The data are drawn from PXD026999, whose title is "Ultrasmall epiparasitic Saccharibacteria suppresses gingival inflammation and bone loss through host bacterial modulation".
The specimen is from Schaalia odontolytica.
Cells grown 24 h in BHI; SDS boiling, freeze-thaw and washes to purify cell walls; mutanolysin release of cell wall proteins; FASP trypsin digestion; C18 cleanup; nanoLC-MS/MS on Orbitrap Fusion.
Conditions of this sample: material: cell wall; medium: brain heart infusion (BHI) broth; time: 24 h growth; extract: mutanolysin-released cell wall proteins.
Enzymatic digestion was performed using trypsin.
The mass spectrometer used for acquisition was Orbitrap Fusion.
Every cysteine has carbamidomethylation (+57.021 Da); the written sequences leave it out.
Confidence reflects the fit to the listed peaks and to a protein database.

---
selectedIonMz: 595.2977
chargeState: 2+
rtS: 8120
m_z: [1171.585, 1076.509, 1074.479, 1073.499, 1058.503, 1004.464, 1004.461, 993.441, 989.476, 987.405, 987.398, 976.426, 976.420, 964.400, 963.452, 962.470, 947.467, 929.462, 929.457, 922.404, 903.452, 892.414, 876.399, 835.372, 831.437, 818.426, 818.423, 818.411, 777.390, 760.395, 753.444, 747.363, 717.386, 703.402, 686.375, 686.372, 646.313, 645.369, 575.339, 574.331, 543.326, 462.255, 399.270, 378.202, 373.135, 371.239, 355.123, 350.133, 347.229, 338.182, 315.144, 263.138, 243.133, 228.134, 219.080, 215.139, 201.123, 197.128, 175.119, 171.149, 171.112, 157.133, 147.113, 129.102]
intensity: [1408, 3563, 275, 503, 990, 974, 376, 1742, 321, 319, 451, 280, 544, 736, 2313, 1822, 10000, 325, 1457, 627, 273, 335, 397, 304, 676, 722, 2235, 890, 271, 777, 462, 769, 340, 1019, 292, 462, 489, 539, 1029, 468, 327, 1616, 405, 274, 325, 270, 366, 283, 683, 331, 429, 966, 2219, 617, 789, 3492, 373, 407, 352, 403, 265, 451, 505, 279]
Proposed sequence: LEEDQIDTVK
Posterior probability: 0.90
Alternatives: none close
Mods: none
Precursor mass error: -5.5 ppm
Cleavages seen: 8 of 9
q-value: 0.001
Protein: Phosphoglycerate kinase (pgk, A0A0V8RR38)
Residues: 241-250
Taxon: Schaalia odontolytica
Observed mass: 1188.581 Da
Cleavage: one end was not made by the enzyme
Order taken from the database: T8-V9
Fragment annotation: y1 +K at 147.113, y3 +TV at 347.229, y4 +D at 462.255, y5 +I at 575.339, y6 +Q at 703.402, y7 +D at 818.426, y8 +E at 947.467, y9 +E at 1076.509, b2 +LE at 243.133, y1-18 at 129.102, y6-17 at 686.372, y8-18 at 929.457, y9-18 at 1058.503, a2 at 215.139, int TV at 201.123, int EDQ-18 at 355.123, int EDQ at 373.135